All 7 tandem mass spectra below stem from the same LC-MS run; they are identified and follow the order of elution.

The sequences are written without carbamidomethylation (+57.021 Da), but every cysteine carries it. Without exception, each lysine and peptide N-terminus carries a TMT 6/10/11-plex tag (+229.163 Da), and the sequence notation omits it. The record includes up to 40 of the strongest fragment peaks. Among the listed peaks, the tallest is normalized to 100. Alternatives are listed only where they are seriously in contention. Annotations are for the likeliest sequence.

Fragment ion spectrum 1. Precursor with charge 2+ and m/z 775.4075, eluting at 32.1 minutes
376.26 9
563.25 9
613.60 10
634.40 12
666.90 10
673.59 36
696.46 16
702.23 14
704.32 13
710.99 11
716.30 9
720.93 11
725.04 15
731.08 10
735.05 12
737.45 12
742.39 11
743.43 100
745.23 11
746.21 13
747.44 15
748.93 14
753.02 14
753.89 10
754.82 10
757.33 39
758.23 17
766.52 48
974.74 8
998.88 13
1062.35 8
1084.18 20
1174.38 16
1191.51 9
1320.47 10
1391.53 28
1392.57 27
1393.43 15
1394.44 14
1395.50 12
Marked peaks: 376.26 is y1 +K | 634.40 is y3 +EE | 1174.38 is b8 | 766.52 is prec-18(2+)
ID: TENLNDEEK
P(correct): 0.90
Modified residues: only the fixed ones; Error: -2.1 ppm; Cleavages seen: 2 of 8; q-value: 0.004

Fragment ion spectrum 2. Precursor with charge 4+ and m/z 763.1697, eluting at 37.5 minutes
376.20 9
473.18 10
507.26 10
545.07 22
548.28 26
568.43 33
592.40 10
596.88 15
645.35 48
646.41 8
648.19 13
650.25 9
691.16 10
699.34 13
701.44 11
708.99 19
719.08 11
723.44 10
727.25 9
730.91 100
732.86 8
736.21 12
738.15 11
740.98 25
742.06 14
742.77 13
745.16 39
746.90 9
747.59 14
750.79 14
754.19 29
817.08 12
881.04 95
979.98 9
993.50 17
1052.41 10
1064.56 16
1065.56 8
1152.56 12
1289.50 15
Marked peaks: 754.19 is y7 | 1064.56 is y11 | 1289.50 is y13 +PQ | 645.35 is y13(2+) | 701.44 is b2 +NK | 548.28 is b6(2+) | 817.08 is b11(2+) | 881.04 is b12(2+) +Q | 993.50 is b14(2+) +PQ | 736.21 is y7-18 | 596.88 is y12(2+) or b7(2+) | 1065.56 is y11 iso1
ID: NKEPPAPAQQLQPQPAAAQGPEPAR
P(correct): 0.90
Modified residues: only the fixed ones; Error: -0.4 ppm; Cleavages seen: 6 of 24; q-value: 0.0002

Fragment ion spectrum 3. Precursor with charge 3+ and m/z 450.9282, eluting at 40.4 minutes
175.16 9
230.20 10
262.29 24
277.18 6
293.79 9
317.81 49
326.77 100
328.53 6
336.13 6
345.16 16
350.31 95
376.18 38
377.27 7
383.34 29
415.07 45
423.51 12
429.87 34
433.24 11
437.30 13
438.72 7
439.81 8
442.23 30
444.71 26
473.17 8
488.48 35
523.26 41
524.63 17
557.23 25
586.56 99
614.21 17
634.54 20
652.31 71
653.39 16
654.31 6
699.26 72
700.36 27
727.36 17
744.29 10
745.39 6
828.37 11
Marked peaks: 376.18 is y1 +K | 523.26 is y2 +M(ox) | 262.29 is y2(2+) | 652.31 is y3 +E | 326.77 is y3(2+) | 383.34 is y4(2+) +I | 439.81 is y5(2+) +L | 345.16 is b1 +D | 473.17 is b2 +Q | 293.79 is b3(2+) +L | 699.26 is b4 +I | 350.31 is b4(2+) | 828.37 is b5 +E | 415.07 is b5(2+) | 488.48 is b6(2+) +M(ox) | 377.27 is y1 iso1 | 653.39 is y3 iso1 | 700.36 is b4 iso1
ID: DQLIEM(ox)K
P(correct): 0.90
Other contenders: NELIEM(ox)K (confidence 0.05)
Different peptides fit this precursor.
Modified residues: oxidation on M6; Error: -0.2 ppm; Cleavages seen: 6 of 6; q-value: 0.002

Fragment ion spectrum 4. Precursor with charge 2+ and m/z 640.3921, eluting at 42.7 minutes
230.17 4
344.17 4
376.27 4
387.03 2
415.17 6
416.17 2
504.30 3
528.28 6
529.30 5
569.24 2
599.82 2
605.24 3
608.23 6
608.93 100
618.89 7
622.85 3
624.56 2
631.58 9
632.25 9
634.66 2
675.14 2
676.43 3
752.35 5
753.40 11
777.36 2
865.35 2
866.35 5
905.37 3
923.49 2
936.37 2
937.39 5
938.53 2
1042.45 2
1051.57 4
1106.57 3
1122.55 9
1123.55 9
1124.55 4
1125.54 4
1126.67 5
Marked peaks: 376.27 is y1 +K | 504.30 is y2 +Q | 605.24 is y3 +T | 752.35 is y4 +F | 344.17 is b1 +N | 415.17 is b2 +A | 528.28 is b3 +I | 631.58 is prec-18(2+) | 632.25 is prec-17(2+) | 416.17 is b2 iso1
ID: NAIFTQK
P(correct): 0.90
Modified residues: only the fixed ones; Error: -0.4 ppm; Cleavages seen: 6 of 6; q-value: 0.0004

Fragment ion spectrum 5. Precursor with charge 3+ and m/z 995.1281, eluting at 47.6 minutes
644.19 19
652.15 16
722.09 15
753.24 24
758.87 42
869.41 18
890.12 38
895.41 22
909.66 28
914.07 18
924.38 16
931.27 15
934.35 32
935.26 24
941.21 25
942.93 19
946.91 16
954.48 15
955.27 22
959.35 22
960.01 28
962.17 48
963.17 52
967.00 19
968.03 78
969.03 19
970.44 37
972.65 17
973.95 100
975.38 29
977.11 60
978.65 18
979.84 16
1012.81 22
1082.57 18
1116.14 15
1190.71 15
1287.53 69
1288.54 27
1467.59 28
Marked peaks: 652.15 is y4 | 753.24 is y5 +T | 890.12 is y6 +H | 1190.71 is y9 +SNV | 1287.53 is y10 +P | 644.19 is y10(2+) | 758.87 is y13(2+) +GTA | 869.41 is b5 | 1467.59 is b10 | 941.21 is b15(2+) | 1116.14 is b18(2+) +NVH | 1288.54 is y10 iso1
ID: EYTVM(ox)EPEQDGTAPSNVHTYQWR
P(correct): 0.90
Modified residues: oxidation on M5; Error: -1.1 ppm; Cleavages seen: 8 of 22; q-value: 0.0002

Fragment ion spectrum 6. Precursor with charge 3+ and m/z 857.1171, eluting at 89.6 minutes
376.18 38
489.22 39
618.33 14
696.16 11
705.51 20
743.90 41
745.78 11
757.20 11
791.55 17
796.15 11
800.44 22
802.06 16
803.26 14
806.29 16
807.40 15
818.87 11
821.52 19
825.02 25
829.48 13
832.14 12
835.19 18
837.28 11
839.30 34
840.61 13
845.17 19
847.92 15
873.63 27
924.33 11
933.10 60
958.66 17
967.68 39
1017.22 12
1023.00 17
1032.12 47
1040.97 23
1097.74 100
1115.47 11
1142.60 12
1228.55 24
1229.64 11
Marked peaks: 376.18 is y1 +K | 489.22 is y2 +I | 618.33 is y3 +E | 806.29 is y5 +TS | 1115.47 is b7 | 1228.55 is b8 +I | 696.16 is b9(2+) +Y | 745.78 is b10(2+) +V | 933.10 is b14(2+) | 1097.74 is b17(2+) +SEI | 967.68 is b15-18(2+) | 1032.12 is b16-18(2+) | 1229.64 is b8 iso1
ID: LEDIDNWIYVDSATSEIK
P(correct): 0.90
Modified residues: only the fixed ones; Error: -2.7 ppm; Cleavages seen: 9 of 17; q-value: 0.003

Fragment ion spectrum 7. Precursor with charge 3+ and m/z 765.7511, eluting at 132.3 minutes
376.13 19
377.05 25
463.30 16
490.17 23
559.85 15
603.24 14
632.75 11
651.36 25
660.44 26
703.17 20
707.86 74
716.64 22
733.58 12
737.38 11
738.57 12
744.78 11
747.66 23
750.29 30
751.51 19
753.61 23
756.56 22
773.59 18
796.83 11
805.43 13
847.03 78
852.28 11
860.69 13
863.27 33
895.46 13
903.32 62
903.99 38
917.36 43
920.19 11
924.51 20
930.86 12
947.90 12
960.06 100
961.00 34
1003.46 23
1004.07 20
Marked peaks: 377.05 is y3 +SDR | 490.17 is y4 +L | 603.24 is y5 +L | 750.29 is y6 +F | 863.27 is y7 +L | 924.51 is y16(2+) | 805.43 is b5 | 660.44 is b10(2+) | 773.59 is b12(2+) +IL | 847.03 is b13(2+) +F | 903.32 is b14(2+) +L | 1003.46 is b16(2+) +LS | 651.36 is b10-18(2+) | 707.86 is b11-18(2+) | 960.06 is y17(2+) or b15(2+)
ID: FAEVEDVVNSILFLLSDR
P(correct): 0.90
Modified residues: only the fixed ones; Error: -2.0 ppm; Cleavages seen: 9 of 17; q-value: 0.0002

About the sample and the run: The sample originates from Sus scrofa domesticus. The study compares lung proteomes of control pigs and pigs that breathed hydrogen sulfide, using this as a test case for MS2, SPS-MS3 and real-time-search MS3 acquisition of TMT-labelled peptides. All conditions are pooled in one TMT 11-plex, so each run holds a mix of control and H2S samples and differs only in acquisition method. Lung proteins extracted by boiling in SDS/NP-40 lysis buffer, BCA and in-gel quantitation, TMT 11-plex labelling, peptide fractionation, Orbitrap LC-MS with MS2, SPS-MS3 or RTS-MS3 acquisition. The sample: material: lung tissue; tmt mix: control and hydrogen sulfide inhalation lung samples; fraction: fraction 4. Proteins were digested with trypsin. MS2 spectra: CID, acquired on Orbitrap Fusion Lumos. Low-resolution MS/MS; allow 0.5 m/z on fragment masses.